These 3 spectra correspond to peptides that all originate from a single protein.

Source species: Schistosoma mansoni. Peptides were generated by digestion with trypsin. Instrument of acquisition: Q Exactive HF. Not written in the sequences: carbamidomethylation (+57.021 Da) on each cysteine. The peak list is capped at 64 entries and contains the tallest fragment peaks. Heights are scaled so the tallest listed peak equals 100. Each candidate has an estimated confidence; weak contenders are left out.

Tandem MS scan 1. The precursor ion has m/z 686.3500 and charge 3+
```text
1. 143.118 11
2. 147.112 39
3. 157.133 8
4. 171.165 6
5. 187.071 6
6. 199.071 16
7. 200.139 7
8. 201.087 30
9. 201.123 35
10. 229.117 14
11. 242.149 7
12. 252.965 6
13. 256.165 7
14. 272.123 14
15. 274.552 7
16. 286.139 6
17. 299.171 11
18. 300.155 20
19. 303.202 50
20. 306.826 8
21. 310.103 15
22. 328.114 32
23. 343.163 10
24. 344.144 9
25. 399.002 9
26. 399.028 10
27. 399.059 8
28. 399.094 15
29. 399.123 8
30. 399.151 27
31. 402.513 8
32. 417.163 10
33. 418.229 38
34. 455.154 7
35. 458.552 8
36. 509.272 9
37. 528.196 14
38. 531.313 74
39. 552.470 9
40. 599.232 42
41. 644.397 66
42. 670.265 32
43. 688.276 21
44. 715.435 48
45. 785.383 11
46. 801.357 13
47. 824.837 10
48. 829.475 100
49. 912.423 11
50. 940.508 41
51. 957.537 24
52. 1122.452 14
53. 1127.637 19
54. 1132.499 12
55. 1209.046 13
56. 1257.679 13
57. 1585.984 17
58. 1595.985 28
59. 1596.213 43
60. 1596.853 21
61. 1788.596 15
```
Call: ESEAEAAIEGLQNAILDGVK
Chance of being right: 99%
Competing matches: none close
Ions assigned: 147.112: y1; 187.071: int EG; 199.071: b2-H2O; 201.087: int EA; 201.123: int LD-CO; 229.117: int LD; 242.149: int LQ; 256.165: int AAI; 272.123: int AEA; 286.139: int LDG; 299.171: int GLQ; 300.155: int IEG; 303.202: y3; 328.114: b3-H2O; 343.163: int AEAA; 399.151: b4-H2O; 417.163: b4; 418.229: y4; 528.196: b5-H2O; 531.313: y5; 599.232: b6-H2O; 644.397: y6; 670.265: b7-H2O; 688.276: b7; 715.435: y7; 801.357: b8; 829.475: y8; 940.508: y9-NH3; 957.537: y9; 1127.637: y11

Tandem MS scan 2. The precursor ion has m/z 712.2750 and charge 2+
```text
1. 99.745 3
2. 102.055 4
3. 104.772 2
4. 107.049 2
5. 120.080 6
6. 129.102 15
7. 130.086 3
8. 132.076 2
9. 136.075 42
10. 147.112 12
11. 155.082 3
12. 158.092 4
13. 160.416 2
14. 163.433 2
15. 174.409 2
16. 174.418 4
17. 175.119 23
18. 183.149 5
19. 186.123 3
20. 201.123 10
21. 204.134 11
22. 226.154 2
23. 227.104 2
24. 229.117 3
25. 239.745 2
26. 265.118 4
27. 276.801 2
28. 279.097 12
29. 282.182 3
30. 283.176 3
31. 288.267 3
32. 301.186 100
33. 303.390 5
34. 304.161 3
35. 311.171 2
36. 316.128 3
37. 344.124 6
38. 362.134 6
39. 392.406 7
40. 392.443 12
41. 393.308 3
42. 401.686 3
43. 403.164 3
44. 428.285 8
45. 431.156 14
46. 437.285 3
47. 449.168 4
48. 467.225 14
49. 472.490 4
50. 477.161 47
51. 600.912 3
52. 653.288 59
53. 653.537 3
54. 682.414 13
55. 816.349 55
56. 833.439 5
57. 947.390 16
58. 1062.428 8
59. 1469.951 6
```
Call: (pyro)-QSYDMYGEYER
Chance of being right: 99%
Competing matches: none close
Ions assigned: 102.055: immonium E; 136.075: immonium Y; 158.092: y1-NH3; 175.119: y1; 279.097: int YD; 304.161: y2; 344.124: b3-H2O; 362.134: b3; 449.168: a4; 467.225: y3; 477.161: b4; 653.288: y5; 816.349: y6; 947.390: y7; 1062.428: y8

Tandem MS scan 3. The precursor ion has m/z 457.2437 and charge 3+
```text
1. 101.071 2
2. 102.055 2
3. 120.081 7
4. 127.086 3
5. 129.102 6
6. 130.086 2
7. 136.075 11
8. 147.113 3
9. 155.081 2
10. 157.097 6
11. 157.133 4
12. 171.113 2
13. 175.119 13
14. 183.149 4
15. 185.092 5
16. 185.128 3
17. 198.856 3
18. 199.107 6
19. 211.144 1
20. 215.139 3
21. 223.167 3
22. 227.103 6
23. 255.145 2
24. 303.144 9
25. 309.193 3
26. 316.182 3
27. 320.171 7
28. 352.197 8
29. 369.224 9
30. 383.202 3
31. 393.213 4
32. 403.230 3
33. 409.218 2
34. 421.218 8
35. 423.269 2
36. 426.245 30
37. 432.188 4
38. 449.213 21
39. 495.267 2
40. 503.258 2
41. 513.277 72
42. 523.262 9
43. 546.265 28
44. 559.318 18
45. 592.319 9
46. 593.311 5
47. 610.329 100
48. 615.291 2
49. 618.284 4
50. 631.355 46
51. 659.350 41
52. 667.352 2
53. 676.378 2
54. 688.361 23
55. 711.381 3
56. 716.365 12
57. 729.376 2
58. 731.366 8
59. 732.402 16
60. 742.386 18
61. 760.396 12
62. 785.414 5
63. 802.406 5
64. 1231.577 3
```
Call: YREPITPSGPPR
Chance of being right: 99%
Competing matches: none close
Ions assigned: 102.055: immonium E; 127.086: int GP-CO; 136.075: immonium Y; 155.081: int GP; 157.097: int PS-CO; 171.113: int TP-CO; 175.119: y1; 183.149: int PI-CO; 185.092: int PS; 199.107: int TP; 211.144: int PI; 215.139: int IT; 227.103: int EP; 255.145: y2-NH3; 303.144: b2-NH3; 320.171: b2; 352.197: y3-NH3; 369.224: y3; 383.202: int REP; 409.218: y4-NH3; 421.218: a3; 426.245: y4; 432.188: b3-NH3; 449.213: b3; 495.267: y5-H2O; 513.277: y5; 546.265: b4; 592.319: y6-H2O; 610.329: y6; 631.355: a5; 659.350: b5; 711.381: y7; 732.402: a6; 742.386: b6-H2O; 760.396: b6
Likely also present: GAPEGVLDR, 2+, precursor 457.24. Ions: 403.230: y3; 559.318: y5; 688.361: y6; 785.414: y7

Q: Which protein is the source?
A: Putative rna binding motif protein 4,lark (G4V7B4).

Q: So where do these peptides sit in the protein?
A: ESEAEAAIEGLQNAILDGVK (45-64), QSYDMYGEYER (205-215), YREPITPSGPPR (216-227).

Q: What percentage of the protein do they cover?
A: Sequence coverage is 15% (43 of 286 residues).